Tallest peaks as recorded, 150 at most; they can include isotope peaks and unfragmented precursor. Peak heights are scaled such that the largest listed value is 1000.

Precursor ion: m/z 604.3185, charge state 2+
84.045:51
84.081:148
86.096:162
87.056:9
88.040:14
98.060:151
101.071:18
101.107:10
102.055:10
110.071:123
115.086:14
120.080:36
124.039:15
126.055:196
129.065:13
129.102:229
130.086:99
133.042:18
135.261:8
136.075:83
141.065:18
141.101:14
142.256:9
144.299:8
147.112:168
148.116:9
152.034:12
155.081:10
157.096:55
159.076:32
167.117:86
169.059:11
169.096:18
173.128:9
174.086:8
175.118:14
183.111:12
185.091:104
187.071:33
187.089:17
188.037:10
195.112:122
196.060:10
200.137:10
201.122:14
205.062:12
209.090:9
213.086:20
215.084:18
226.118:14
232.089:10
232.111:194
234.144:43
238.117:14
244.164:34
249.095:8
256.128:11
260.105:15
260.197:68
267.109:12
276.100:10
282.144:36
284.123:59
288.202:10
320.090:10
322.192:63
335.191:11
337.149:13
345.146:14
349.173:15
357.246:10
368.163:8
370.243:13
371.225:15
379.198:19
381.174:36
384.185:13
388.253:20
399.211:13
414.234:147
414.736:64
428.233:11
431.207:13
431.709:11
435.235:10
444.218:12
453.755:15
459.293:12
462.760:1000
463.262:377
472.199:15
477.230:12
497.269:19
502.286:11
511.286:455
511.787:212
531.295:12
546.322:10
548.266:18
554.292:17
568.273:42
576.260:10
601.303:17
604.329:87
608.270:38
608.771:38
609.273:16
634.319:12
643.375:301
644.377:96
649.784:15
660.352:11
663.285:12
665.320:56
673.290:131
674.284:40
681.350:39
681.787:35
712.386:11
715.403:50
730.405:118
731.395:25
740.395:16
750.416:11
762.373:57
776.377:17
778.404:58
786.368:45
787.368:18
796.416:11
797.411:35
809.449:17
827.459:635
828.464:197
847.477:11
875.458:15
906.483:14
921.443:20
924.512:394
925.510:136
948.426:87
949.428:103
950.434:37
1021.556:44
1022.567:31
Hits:
#1 ADPPPSPSAQLK - 99%
Formula: C53H86N14O18
Matched intensity: 69%
Observed mass: 1206.622 Da
Order not fixed by the main ion series: A1-D2
Annotated peaks:
84.045 → Q-NH3 immonium
84.081 → K-NH3 immonium
86.096 → L/I immonium
88.040 → D immonium
101.071 → Q immonium
101.107 → K immonium
129.102 → y1-H2O
130.086 → y1-NH3
147.112 → y1
148.116 → y1+i
157.096 → int. PS-CO
159.076 → a2
167.117 → int. PP-CO
169.059 → b2-H2O
185.091 → int. PS
187.071 → b2
195.112 → int. PP
213.086 → int. DP
256.128 → a3
260.197 → y2
282.144 → int. PPS
284.123 → b3
322.192 → y6^2
370.243 → y3-H2O
371.225 → y3-NH3
379.198 → int. PPPS
381.174 → b4
384.185 → int. PSAQ
388.253 → y3
414.234 → y8^2
414.736 → y8^2+i
453.755 → y9-H2O^2
459.293 → y4
462.760 → y9^2
463.262 → y9^2+i
497.269 → int. PSAQL
502.286 → y10-H2O^2
511.286 → y10^2
511.787 → y10^2+i
546.322 → y5
568.273 → int. PSPSAQ
643.375 → y6
644.377 → y6+i
730.405 → y7
809.449 → y8-H2O
827.459 → y8
828.464 → y8+i
924.512 → y9
925.510 → y9+i
1021.556 → y10
1022.567 → y10+i

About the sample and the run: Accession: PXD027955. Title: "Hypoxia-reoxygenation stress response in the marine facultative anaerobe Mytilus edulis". Taxonomy: Mytilus edulis. Recorded for this sample: material: digestive gland mitochondria; extract: phosphoprotein enrichment; treatment: normoxic control. Protein digestion was performed with trypsin. For these measurements the instrument was Q Exactive.